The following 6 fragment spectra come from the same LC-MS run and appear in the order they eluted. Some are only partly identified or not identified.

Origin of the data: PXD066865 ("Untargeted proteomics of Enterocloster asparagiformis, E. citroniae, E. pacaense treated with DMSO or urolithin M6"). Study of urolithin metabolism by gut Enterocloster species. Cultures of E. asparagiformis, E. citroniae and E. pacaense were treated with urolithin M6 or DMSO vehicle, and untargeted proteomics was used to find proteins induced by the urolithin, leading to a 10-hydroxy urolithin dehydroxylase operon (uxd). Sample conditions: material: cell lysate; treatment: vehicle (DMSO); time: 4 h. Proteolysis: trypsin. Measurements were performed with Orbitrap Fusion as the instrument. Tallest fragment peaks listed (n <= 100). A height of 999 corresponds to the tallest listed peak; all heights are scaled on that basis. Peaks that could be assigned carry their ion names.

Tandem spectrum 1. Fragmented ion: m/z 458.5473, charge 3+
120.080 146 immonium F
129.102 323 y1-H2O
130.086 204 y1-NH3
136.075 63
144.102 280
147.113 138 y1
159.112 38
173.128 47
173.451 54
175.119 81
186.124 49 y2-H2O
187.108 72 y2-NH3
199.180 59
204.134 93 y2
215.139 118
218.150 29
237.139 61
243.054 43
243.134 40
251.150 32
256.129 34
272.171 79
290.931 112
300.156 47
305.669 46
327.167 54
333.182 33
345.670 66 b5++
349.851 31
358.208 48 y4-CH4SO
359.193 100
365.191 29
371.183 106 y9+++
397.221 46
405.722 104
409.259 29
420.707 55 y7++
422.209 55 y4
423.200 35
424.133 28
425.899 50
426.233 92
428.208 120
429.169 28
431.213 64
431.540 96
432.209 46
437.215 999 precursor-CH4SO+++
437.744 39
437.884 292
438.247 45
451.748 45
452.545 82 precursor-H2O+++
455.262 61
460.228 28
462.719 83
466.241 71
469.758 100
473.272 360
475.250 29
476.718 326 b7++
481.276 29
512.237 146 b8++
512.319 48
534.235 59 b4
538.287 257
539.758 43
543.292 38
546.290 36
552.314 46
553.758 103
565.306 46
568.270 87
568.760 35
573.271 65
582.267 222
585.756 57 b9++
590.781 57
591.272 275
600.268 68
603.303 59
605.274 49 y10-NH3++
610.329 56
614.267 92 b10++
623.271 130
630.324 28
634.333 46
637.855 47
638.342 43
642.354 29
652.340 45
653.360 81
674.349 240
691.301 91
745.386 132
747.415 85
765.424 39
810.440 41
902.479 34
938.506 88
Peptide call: FDRDRFDAM[+15.9949]GK
Reliability: 85%
Error: +0.5 ppm
Matched intensity: 34%
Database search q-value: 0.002
Another precursor seems to contribute: VSIHGASIHPGTAK [z=3] - 218.15 = y2 | 473.27 = y5 | 610.33 = y6 | 652.34 = b7 | 765.42 = b8 | 938.51 = y10

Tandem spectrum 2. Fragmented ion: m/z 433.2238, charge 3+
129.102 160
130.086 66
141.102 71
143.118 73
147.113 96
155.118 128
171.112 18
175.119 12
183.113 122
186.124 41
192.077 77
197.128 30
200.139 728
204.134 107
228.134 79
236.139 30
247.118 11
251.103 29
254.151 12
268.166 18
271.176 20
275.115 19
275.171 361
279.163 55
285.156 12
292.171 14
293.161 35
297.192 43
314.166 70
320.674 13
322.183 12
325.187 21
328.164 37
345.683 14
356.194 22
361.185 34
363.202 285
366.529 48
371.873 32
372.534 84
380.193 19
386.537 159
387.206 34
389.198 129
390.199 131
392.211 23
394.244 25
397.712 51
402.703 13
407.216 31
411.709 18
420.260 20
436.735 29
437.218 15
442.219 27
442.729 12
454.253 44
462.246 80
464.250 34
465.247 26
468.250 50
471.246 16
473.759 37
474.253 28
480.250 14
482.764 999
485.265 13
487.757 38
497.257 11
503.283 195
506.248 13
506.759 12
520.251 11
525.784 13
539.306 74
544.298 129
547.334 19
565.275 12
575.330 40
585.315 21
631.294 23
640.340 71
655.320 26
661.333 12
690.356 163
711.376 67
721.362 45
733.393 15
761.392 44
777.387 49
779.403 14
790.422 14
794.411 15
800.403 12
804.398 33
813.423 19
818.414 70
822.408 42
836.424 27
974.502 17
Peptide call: unidentified

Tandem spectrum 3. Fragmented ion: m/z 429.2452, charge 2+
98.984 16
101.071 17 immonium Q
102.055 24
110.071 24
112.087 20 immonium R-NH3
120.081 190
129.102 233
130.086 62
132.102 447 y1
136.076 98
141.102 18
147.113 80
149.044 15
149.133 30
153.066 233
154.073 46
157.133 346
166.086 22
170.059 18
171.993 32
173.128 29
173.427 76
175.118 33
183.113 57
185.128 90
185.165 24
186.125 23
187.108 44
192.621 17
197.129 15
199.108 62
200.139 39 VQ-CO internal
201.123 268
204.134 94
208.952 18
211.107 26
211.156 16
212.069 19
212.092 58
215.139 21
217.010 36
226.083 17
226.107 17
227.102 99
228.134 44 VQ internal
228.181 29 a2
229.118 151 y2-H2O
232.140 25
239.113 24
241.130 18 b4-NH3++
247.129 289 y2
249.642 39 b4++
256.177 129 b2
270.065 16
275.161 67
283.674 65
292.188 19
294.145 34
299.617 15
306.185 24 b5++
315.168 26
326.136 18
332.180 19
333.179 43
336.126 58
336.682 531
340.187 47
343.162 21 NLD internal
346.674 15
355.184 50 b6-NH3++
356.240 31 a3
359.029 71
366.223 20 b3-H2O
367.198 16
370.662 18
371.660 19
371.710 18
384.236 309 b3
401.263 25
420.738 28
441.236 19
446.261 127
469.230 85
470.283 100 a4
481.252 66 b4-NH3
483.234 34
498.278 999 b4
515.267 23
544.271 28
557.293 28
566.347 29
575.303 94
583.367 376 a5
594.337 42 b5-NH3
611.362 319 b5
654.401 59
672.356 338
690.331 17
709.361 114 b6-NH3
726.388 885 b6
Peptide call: RVQNLDI
Reliability: 65%
Another precursor seems to contribute: ALPELEGK [z=2] - 147.11 = y1 | 185.13 = b2 | 204.13 = y2 | 333.18 = y3 | 446.26 = y4 | 575.30 = y5 | 672.36 = y6

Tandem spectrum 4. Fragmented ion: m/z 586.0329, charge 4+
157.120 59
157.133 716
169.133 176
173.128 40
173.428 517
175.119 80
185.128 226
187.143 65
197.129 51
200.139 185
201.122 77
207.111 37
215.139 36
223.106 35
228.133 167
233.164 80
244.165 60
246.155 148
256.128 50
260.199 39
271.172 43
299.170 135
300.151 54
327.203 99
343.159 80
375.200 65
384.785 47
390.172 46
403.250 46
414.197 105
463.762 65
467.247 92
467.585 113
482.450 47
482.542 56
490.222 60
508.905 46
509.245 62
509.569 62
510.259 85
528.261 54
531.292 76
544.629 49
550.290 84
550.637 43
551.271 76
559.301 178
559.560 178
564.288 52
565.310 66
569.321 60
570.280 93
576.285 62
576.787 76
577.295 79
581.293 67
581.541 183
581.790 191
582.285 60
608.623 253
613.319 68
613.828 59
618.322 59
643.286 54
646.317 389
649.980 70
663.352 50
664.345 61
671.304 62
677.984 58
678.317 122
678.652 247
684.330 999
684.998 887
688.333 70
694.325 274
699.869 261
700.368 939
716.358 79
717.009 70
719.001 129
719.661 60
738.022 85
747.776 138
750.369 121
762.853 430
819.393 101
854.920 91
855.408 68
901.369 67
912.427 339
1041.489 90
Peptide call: no reliable match

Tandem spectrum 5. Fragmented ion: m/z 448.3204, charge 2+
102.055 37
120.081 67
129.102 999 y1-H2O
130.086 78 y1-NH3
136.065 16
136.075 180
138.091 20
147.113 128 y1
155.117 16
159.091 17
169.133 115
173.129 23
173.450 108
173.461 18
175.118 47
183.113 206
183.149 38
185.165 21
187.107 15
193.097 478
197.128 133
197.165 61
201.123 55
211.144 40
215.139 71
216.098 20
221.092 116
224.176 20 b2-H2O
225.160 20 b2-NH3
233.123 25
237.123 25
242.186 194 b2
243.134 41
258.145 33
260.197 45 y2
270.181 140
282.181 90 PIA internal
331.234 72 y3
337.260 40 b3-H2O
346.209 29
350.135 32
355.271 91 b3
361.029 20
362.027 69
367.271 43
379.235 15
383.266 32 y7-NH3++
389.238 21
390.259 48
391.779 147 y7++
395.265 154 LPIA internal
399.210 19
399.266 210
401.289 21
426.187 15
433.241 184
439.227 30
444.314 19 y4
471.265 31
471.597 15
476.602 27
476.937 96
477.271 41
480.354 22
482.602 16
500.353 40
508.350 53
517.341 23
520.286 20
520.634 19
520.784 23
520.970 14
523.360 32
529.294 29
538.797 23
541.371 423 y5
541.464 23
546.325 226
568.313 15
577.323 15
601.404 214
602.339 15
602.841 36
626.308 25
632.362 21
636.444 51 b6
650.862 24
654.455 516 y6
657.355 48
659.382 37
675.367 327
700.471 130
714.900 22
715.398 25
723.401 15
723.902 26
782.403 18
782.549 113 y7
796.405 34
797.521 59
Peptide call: IKLPIALK
Reliability: 99%
Error: -0.4 ppm
Matched intensity: 40%
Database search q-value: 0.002

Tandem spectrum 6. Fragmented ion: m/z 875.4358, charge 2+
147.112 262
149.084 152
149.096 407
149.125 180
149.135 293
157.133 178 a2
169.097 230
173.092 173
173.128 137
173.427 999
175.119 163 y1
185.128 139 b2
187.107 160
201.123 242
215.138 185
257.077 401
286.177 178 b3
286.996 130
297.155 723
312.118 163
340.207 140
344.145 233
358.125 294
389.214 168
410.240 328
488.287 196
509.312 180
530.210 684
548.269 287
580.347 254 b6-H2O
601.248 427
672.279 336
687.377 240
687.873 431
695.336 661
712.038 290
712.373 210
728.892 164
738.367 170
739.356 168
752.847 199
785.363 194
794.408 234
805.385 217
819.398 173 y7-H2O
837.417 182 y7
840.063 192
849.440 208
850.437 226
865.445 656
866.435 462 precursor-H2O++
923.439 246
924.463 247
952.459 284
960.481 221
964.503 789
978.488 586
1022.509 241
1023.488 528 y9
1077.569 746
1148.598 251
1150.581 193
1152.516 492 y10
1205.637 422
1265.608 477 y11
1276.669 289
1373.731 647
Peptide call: ALTAQLEADVEDFTAR
Reliability: 90%
Error: -0.6 ppm
Matched intensity: 15%
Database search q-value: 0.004